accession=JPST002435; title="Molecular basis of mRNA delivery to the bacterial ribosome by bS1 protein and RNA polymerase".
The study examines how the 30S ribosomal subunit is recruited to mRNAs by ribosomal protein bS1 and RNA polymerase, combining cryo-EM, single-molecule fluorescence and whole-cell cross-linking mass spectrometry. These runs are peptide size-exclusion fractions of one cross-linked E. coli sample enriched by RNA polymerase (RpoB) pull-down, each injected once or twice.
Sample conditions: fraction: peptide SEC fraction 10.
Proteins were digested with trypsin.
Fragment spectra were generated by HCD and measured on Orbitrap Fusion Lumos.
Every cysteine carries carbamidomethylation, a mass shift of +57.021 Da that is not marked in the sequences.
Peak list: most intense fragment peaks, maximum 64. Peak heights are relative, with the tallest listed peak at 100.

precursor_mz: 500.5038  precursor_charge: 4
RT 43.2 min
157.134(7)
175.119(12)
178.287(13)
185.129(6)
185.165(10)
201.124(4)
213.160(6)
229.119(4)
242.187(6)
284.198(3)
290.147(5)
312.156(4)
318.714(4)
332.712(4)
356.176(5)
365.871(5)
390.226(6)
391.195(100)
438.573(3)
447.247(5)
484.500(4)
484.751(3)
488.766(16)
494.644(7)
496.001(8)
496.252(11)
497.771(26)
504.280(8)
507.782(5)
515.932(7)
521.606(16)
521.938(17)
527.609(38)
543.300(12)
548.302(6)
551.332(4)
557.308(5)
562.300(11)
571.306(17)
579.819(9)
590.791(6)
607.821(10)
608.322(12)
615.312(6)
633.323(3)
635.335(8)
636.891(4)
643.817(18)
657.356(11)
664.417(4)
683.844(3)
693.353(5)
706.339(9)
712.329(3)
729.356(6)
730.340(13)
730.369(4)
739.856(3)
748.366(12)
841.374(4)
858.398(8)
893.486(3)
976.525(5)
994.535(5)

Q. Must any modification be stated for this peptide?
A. Yes; ammonia loss on N13.

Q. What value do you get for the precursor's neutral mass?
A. Multiplying (m/z − 1.00728) by 4 gives a neutral mass of 1997.986 Da.

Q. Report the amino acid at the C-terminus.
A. R, that is, arginine.

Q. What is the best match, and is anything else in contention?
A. IKHTAIDGGTFQN(-17.03)EITDR (confidence 90%)

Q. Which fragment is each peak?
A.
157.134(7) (int. AI-CO)
175.119(12) (y1+)
178.287(13) (n/a)
185.129(6) (int. AI)
185.165(10) (n/a)
201.124(4) (int. ID-CO)
213.160(6) (n/a)
229.119(4) (int. ID)
242.187(6) (b2+)
284.198(3) (n/a)
290.147(5) (y2+)
312.156(4) (n/a)
318.714(4) (n/a)
332.712(4) (b6++)
356.176(5) (n/a)
365.871(5) (n/a)
390.226(6) (b7++)
391.195(100) (y3+)
438.573(3) (n/a)
447.247(5) (b9++)
484.500(4) (n/a)
484.751(3) (n/a)
488.766(16) (b10-H2O++)
494.644(7) (n/a)
496.001(8) (precursor-H2O++++)
496.252(11) (precursor-NH3++++)
497.771(26) (b10++)
504.280(8) (y4+)
507.782(5) (n/a)
515.932(7) (n/a)
521.606(16) (n/a)
521.938(17) (n/a)
527.609(38) (n/a)
543.300(12) (n/a)
548.302(6) (n/a)
551.332(4) (b5+)
557.308(5) (n/a)
562.300(11) (b11-H2O++)
571.306(17) (b11++)
579.819(9) (n/a)
590.791(6) (n/a)
607.821(10) (n/a)
608.322(12) (n/a)
615.312(6) (y5-H2O+)
633.323(3) (y5+)
635.335(8) (b12++)
636.891(4) (n/a)
643.817(18) (n/a)
657.356(11) (n/a)
664.417(4) (b6+)
683.844(3) (b13++)
693.353(5) (n/a)
706.339(9) (n/a)
712.329(3) (y6-H2O+)
729.356(6) (n/a)
730.340(13) (y6+)
730.369(4) (n/a)
739.856(3) (b14-NH3++)
748.366(12) (b14++)
841.374(4) (y7-NH3+)
858.398(8) (y7+)
893.486(3) (b9+)
976.525(5) (b10-H2O+)
994.535(5) (b10+)

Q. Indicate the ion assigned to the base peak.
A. m/z 391.195 is identified as y3+, representing the last 3 residues (TDR), charge 1+.

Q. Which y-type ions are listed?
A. y1, y2, y3, y4, y5, y6 and y7.